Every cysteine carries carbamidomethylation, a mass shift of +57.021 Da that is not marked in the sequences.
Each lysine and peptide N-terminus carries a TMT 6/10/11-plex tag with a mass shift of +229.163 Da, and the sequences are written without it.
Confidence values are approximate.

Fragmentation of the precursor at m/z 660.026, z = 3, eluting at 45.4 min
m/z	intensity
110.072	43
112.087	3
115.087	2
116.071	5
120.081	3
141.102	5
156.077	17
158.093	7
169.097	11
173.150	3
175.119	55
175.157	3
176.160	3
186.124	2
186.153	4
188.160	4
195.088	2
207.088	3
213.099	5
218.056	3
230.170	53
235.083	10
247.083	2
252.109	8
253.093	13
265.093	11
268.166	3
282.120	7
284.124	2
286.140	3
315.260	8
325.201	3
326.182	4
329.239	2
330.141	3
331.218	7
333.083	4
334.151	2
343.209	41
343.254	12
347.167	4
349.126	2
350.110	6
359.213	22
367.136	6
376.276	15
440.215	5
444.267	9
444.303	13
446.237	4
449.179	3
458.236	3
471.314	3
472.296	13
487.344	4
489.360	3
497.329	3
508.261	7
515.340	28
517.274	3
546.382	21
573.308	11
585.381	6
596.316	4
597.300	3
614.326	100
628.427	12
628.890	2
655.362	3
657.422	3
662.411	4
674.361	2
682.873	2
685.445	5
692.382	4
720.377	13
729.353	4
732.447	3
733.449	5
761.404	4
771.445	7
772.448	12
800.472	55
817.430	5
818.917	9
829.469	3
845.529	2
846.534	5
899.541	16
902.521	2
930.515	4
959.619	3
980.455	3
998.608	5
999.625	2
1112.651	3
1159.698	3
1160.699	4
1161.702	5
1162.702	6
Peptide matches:
#1 ITAIGDVVNHDPAVGDR (99%)
Mods: only the fixed ones | Chemical formula: C82[13C]4H141N24[15N]O28 | Share of listed intensity explained: 57% | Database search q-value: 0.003 | Protein: Glycogen phosphorylase, muscle form (Pygm, Q9WUB3) | Measured neutral mass: 1977.056 Da | Peptide ends: one end was not made by the enzyme
Marked peaks: y(1) 175.119, y(3) 347.167, y(4) 446.237, y(5) 517.274, y(6) 614.326, y(7) 729.353, y(9) 980.455, b(1) 343.254, b(2) 444.303, b(3) 515.340, b(4) 628.427, b(5) 685.445, b(6) 800.472, b(7) 899.541, b(8) 998.608, b(9) 1112.651, b(11)^2 682.873, y(1)-17 158.093, y(3)-17 330.141, y(6)-18 596.316, y(6)-17 597.300, b(3)-18 497.329, b(11)-17^2 674.361, a(1) 315.260, a(3) 487.344, int(PA-28) 141.102, int(PA) 169.097, int(NH) 252.109, int(HD) 253.093, int(PAV) 268.166, int(DPA) 284.124, int(IGD) 286.140, int(NHD) 367.136, int(PAVGD) 440.215, imm. H 110.072, imm. R-17 112.087, tag ion 230.170

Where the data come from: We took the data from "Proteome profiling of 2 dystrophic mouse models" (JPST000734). Taxonomy: Mus musculus. Recorded for this sample: strain: C57BL/6 background; material: tibialis anterior muscle; health: mixed: healthy and Duchenne muscular dystrophy models; time: 16 weeks of age; multiplexed genotypes: wild type, mdx, mdx52 (3 mice each); fraction: IEF fraction 34. Protein cleavage by trypsin. For these measurements the instrument was Q Exactive and fragmentation was done by HCD.